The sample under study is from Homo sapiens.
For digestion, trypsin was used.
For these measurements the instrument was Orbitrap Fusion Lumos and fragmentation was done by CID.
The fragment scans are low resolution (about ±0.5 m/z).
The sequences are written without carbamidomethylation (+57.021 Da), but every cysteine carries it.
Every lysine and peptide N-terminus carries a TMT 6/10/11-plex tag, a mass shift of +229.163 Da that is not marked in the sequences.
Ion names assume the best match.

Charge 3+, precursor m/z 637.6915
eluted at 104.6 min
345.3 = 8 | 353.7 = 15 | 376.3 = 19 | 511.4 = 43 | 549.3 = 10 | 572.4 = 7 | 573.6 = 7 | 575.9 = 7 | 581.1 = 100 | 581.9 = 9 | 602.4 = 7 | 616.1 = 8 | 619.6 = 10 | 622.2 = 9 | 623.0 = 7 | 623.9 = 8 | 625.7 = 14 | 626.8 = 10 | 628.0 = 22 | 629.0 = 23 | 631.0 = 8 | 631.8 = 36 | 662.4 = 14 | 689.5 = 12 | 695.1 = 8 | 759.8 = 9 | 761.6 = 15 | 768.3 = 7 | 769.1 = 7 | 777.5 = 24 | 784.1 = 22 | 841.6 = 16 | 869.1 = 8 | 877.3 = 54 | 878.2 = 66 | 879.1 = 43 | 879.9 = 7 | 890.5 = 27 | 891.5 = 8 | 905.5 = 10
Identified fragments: 376.3 [y1 +K]; 353.7 [y4^2+ +SSR]; 511.4 [y7^2+ +VSE]; 575.9 [y8^2+ +E]; 625.7 [y9^2+ +V]; 784.1 [y12^2+ +GFL]; 345.3 [b1 +D]; 549.3 [b3 +GF]; 662.4 [b4 +L]; 761.6 [b5 +V]; 890.5 [b6 +E]; 602.4 [y3-NH3]; 689.5 [y4-NH3]; 905.5 [y6-NH3]; 631.8 [p-H2O^3+]; 891.5 [b6 isotope]
First choice: DGFLVEVSESSRK (0.99)
Mods: only the fixed ones | Formula: C78[13C]8H141N19[15N]2O27 | Error: +0.6 ppm | Share of listed intensity explained: 36% | Cleavages seen: 7 of 12 | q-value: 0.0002 | Source protein: Active breakpoint cluster region-related protein (ABR, Q12979) | Location: 305-317 | Precursor neutral mass: 1910.053 Da